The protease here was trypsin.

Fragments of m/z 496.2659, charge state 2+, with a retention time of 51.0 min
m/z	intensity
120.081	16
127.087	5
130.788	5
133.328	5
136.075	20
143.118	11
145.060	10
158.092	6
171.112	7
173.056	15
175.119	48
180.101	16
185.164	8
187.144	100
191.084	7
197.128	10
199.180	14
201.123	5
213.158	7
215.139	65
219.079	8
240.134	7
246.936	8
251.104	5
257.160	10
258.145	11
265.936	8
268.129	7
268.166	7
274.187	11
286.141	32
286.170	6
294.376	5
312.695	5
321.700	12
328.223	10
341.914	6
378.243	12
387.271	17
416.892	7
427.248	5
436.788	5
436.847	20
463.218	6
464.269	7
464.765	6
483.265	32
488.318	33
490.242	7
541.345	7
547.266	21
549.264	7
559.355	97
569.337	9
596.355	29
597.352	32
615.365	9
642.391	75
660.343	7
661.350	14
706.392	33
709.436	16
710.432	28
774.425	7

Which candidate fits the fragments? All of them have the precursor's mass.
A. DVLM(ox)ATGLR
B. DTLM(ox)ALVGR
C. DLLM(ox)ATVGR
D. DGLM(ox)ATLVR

DGLM(ox)ATLVR, choice D. b and y ion matches: 1 for A, 1 for B, 1 for C and 8 for D.

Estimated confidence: 0.99
Peak identities: y5 559.355 | y6-CH4SO 642.391 | y1 175.119 | y4 488.318 | y6 706.392 | b3 286.141 | y3 387.271 | b2 173.056 | a3 258.145 | y2 274.187 | y2-NH3 257.160 | a2 145.060 | p-CH4SO^2 464.269 | y5-H2O 541.345 | b3-H2O 268.129 | y1-NH3 158.092